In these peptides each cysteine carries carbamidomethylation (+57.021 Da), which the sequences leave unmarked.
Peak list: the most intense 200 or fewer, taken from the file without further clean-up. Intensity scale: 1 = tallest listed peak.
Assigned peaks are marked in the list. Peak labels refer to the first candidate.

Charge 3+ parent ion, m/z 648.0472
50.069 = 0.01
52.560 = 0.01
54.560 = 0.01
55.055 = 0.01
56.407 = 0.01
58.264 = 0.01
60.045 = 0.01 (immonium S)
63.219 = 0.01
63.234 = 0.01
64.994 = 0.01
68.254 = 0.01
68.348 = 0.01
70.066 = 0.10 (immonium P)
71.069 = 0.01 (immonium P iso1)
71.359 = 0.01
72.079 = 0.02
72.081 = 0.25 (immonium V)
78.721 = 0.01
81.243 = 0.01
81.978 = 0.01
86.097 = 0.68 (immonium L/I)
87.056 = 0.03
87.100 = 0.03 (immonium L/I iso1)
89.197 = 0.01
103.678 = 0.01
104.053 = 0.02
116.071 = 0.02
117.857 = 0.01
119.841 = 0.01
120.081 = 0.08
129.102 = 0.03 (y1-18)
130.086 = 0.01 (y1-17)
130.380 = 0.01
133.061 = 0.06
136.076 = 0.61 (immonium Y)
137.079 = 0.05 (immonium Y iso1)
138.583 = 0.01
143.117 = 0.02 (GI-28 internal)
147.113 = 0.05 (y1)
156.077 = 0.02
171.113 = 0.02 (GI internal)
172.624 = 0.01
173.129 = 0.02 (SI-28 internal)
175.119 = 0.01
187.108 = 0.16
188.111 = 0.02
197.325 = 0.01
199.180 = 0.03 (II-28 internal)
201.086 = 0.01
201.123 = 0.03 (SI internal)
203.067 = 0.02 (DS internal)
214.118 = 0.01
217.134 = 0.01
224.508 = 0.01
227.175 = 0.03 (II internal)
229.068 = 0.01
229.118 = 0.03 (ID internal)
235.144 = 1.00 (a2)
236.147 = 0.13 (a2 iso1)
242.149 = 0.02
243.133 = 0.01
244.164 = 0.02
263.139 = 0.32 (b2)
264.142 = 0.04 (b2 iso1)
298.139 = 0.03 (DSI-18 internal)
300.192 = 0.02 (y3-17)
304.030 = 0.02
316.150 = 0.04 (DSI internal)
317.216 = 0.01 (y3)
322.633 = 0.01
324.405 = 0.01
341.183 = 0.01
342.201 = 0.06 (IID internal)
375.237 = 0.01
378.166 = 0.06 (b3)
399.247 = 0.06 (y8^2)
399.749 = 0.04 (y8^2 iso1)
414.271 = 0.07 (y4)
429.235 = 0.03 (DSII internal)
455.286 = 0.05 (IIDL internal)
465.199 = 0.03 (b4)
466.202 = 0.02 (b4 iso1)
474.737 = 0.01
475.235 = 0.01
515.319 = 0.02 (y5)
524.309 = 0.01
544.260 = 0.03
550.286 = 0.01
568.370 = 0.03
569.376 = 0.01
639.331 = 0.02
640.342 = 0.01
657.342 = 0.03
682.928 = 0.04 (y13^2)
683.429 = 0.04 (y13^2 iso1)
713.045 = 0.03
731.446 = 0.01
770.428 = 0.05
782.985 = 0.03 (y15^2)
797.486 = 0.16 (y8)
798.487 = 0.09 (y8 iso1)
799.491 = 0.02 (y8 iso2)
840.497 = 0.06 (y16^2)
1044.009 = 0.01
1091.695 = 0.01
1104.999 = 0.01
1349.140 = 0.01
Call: YVDSIIDLLIPGKTPGIK, probability 0.99
Calculated monoisotopic mass: 1941.1187 Da
Mass error: +0.6 ppm
Explained intensity: 79%
Cleavages seen: 9 of 17
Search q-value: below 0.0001
Taxon: Cryptococcus neoformans
Neutral mass: 1941.120 Da
Order not shown by the fragments: Y1-V2, I6-I10, P11-K13, G16-I17

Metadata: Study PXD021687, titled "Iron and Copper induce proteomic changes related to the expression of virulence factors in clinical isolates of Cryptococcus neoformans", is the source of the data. Origin (species): Cryptococcus neoformans VNI. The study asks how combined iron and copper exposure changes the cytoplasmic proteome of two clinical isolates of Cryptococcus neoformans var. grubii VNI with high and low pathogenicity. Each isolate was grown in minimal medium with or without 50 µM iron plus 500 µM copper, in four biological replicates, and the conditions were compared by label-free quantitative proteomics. Digested with trypsin. Spectra were acquired on Q Exactive HF.